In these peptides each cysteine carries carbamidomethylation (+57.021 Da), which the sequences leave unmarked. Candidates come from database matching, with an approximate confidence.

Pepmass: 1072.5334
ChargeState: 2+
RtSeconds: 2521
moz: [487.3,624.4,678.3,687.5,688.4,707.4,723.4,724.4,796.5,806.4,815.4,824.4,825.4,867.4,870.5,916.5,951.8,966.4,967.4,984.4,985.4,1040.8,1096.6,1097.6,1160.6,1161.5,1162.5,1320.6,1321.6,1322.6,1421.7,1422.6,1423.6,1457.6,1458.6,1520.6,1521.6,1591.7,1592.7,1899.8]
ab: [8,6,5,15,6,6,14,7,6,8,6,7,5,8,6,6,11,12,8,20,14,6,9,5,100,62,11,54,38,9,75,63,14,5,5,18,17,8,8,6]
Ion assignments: {"487.3": "y4", "624.4": "b5", "687.5": "y6", "688.4": "y6 M+1", "723.4": "b6", "724.4": "b6 M+1", "806.4": "b7-H2O", "815.4": "y7", "824.4": "b7", "825.4": "b7 M+1", "916.5": "y8", "951.8": "y16++", "966.4": "b8-H2O", "984.4": "b8", "985.4": "b8 M+1", "1160.6": "y10", "1161.5": "y10 M+1", "1320.6": "y11", "1321.6": "y11 M+1", "1421.7": "y12", "1422.6": "y12 M+1", "1457.6": "b12", "1458.6": "b12 M+1", "1520.6": "y13", "1521.6": "y13 M+1", "1591.7": "y14", "1592.7": "y14 M+1"}
Peptide candidates:
#1 LEYFAVTCPM[+15.9949]TQSLQIAR - 0.99
Mods: oxidation on M10
Theoretical neutral mass: 2143.0442 Da
Explained intensity: 86%
Precursor neutral mass: 2143.052 Da
Residues whose order the peaks leave open: L1-E2, Y3-F4, P9-M10, S13-L14, Q15-R18

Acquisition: Sample details: run type: standard; material: synthetic tryptic peptide pool. The instrument in this experiment was Orbitrap Fusion ETD; ions were fragmented by CID. Expect fragment mass errors of up to 0.5 m/z. The peptides are synthetic standards.